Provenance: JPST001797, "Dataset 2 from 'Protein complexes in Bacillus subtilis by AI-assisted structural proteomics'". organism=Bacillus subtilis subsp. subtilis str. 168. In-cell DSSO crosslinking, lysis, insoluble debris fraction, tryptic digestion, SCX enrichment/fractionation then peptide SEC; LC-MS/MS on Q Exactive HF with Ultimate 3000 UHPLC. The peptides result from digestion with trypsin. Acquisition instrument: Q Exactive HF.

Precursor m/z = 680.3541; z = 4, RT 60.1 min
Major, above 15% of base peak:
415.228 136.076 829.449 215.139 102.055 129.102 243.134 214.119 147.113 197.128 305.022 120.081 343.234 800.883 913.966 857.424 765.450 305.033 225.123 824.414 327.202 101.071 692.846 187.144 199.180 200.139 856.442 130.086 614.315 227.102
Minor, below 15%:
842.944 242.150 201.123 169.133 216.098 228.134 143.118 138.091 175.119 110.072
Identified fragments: {"147.113": "y1", "343.234": "y3", "829.449": "y7", "415.228": "y7++", "842.944": "y14++", "243.134": "b2", "824.414": "b14++", "129.102": "y1-H2O", "130.086": "y1-NH3", "765.450": "y7-CH4SO", "225.123": "b2-H2O", "102.055": "a1", "215.139": "a2", "169.133": "PV-CO internal", "197.128": "PV internal", "200.139": "LN-CO internal", "216.098": "SQ internal", "227.102": "EP internal", "228.134": "LN internal", "101.071": "imm(Q)", "136.076": "imm(Y)"}
Proposed sequence: ELYSQTQAILNKEEIEPEIM(ox)PVK, 0.90
Mods: oxidation on M20 | Molecular formula: C120H196N28O41S | Theoretical neutral mass: 2717.3833 Da | Error: +1.4 ppm | Protein match: Aspartate-semialdehyde dehydrogenase (asd, Q04797) | Organism: Bacillus subtilis | Order not fixed by the main ion series: E1-L2, Y3-I9, L10-E14, I15-E16, P17-M20, P21-V22